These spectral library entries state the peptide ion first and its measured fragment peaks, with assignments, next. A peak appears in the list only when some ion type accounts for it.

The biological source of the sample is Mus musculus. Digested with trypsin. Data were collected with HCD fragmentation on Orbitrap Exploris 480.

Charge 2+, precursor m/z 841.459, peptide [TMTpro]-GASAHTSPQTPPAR
    175.120	45 y1
    362.239	35 b1
    423.238	96 y4-NH3
    433.277	62 b2
    440.265	99 y4
    520.310	52 b3
    591.347	84 b4
    728.408	70 b5
    766.427	100 y7
    832.947	36 prec-NH3++
    853.461	69 y8
    916.488	48 b7
    954.510	38 y9
    1091.569	77 y10
    1162.606	60 y11
    1249.643	71 y12
Confidence: very high, 99%

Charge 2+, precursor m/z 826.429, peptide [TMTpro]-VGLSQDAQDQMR
    158.094	10 y1-NH3
    175.120	27 y1
    200.104	5 internal-AQ
    244.095	8 internal-QD
    289.135	7 y2-NH3
    305.216	27 tag ion
    306.162	5 y2
    315.132	5 internal-QDA
    376.290	20 a1
    404.286	36 b1
    416.210	8 y3-H2O
    417.194	7 y3-NH3
    434.221	78 y3
    461.309	15 b2
    546.398	6 a3
    549.248	6 y4
    574.393	16 b3
    661.424	8 b4
    677.307	5 y5
    748.346	100 y6
    789.490	5 b5
    817.921	4 prec-NH3++
    846.348	6 y7-NH3
    863.375	11 y7
    904.511	21 b6
    975.549	7 b7
    991.433	5 y8
    1078.466	16 y9
    1218.637	12 b9
    1248.573	47 y11
Confidence: very high, 99%

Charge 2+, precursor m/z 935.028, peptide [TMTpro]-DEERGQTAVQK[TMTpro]
    305.217	34 tag ion
    420.245	30 b1
    451.324	52 y1
    579.382	37 y2
    596.363	13 y8++
    596.867	17 y8++ 13C
    660.883	29 y9++
    678.337	15 b3
    725.408	51 y10++
    749.490	15 y4
    834.431	23 b4
    850.538	18 y5
    926.024	15 prec-H2O++
    926.515	100 prec-NH3++
    1035.617	20 y7
    1320.763	16 y9
    1390.739	21 a10
    1418.735	28 b10
    1449.810	18 y10
Confidence: very high, 99%

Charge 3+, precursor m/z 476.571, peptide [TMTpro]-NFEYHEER
    120.082	100 imm F
    136.077	98 imm Y
    158.094	14 y1-NH3
    175.120	59 y1
    239.116	7 internal-HE-CO
    267.111	14 internal-HE
    273.137	9 internal-YH-CO
    285.638	48 y4++
    301.132	15 internal-YH
    304.164	41 y2
    305.217	35 tag ion
    367.170	10 y5++
    416.180	9 y3-NH3
    419.261	88 b1
    430.175	13 internal-EYH
    433.208	49 y3
    538.336	22 a2
    553.240	8 y4-NH3
    566.332	54 b2
    570.267	62 y4
    667.379	11 a3
    695.374	42 b3
    733.332	46 y5
    862.376	16 y6
    1009.444	10 y7
Confidence: very high, 99%

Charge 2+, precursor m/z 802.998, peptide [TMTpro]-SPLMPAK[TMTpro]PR
    175.120	4 y1
    272.173	18 y2
    305.214	14 tag ion
    364.252	16 a1
    392.248	63 b1
    574.393	9 a3
    601.403	14 internal-PAK[TMTpro]
    602.385	24 b3
    607.377	11 y8++
    667.416	10 b7++
    687.452	4 y3-NH3
    704.479	4 y3
    705.434	3 a4
    733.427	25 b4
    794.486	12 prec-NH3++
    855.542	26 y5-NH3
    872.569	58 y5
    942.581	13 internal-PLMPAK[TMTpro]
    1003.610	23 y6
    1116.693	9 y7
    1196.722	8 y8-NH3
    1213.748	100 y8
Confidence: very high, 99%